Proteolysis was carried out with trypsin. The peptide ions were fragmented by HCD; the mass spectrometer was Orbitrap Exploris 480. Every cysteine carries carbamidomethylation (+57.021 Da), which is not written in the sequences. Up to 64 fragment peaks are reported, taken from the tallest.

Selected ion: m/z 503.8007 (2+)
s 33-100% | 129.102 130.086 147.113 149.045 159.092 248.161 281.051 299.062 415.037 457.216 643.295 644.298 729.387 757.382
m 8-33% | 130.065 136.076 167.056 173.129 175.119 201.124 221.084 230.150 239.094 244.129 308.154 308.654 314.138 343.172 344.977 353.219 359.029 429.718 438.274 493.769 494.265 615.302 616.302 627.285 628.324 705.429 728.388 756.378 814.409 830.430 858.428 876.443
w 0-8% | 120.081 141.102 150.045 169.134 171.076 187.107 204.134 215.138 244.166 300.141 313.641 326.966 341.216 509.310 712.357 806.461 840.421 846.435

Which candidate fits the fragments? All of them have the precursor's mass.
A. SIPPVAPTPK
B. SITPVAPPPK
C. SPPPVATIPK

Selected: B, SITPVAPPPK. A count of matched b and y ions gives 4 for A, 8 for B and 2 for C.

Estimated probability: 99%
Peak assignments: 129.102 y(1)-H2O, 130.086 y(1)-NH3, 147.113 y(1), 173.129 a(2), 201.124 b(2), 244.166 y(2), 341.216 y(3), 353.219 y(7)++, 438.274 y(4), 509.310 y(5), 705.429 y(7)